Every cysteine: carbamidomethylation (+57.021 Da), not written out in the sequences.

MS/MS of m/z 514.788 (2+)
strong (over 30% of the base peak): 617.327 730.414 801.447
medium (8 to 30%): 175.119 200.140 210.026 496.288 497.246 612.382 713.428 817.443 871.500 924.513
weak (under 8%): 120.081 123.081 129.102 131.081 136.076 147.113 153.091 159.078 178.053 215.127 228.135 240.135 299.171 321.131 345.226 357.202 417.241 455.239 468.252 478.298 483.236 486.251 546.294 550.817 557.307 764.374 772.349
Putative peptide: NLALAELER
Certainty: 0.90
PTMs: none; Elemental formula: C44H77N13O15; Monoisotopic mass: 1027.5662 Da; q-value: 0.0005; Protein: DUF7906 domain-containing protein (CHLRE_02g081650v5, A0A2K3E0N2); Position in protein: 577-585; Organism: Chlamydomonas reinhardtii; Measured neutral mass: 1027.561 Da
Annotation: 175.119 y1, 417.241 y3, 546.294 y4, 617.327 y5, 730.414 y6, 801.447 y7, 228.135 b2, 299.171 b3, 357.202 y6-NH3^2, 200.140 a2

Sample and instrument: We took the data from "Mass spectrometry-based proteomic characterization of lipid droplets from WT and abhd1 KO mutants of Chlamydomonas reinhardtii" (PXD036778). Sample: Chlamydomonas reinhardtii. Experimental condition: material: isolated lipid droplets; treatment: nitrogen starvation; genotype: abhd1-1 knockout. Peptides were produced with trypsin as the protease. The data come from Q Exactive HF.